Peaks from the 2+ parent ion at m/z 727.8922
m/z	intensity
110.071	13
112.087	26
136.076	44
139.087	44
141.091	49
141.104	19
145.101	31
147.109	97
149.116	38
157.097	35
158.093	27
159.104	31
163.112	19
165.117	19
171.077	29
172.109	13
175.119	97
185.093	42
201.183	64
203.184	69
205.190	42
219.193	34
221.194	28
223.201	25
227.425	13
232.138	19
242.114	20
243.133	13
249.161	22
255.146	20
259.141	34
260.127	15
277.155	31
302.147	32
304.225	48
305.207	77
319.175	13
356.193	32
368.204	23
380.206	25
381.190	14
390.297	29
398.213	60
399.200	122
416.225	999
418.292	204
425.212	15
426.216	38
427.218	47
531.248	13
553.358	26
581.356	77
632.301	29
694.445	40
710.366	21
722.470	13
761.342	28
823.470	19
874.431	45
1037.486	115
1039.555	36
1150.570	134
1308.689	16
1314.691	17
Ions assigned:
- 175.119: y1 +R
- 232.138: y2 +G
- 319.175: y3 +S
- 416.225: y4 +P
- 531.248: y5 +D
- 632.301: y6 +T
- 761.342: y7 +E
- 874.431: y8 +L
- 1037.486: y9 +Y
- 418.292: b1 +[iTRAQ8plex]-I
- 581.356: b2 +Y
- 694.445: b3 +L
- 1039.555: b6 +ETD
- 158.093: y1-17
- 302.147: y3-17
- 398.213: y4-18
- 399.200: y4-17
- 390.297: a1
- 553.358: a2
- 157.097: internal PS-28
- 185.093: internal PS
- 242.114: internal PSG
- 243.133: internal LE
- 249.161: internal YL-28
- 277.155: internal YL
- 112.087: immonium R-17
- 136.076: immonium Y
Best candidate: [iTRAQ8plex]-IYLETDPSGR (99%)
Modified residues: an iTRAQ 8-plex tag on the N-terminus
Monoisotopic mass: 1453.7720 Da
Matched intensity: 64%
Cleavages seen: 9 of 9
Order taken from the database: none

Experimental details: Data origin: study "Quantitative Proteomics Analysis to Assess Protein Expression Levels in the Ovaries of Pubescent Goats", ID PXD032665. The origin of the sample is Capra hircus. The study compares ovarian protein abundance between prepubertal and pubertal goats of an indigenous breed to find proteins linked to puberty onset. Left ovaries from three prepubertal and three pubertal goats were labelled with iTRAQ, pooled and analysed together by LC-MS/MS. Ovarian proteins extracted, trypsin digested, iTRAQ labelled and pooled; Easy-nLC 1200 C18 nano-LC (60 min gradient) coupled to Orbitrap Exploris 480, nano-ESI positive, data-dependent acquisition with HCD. The sample: strain: Anhui white goat; material: ovary; itraq mix: prepubertal and pubertal ovaries. The proteins underwent trypsin digestion.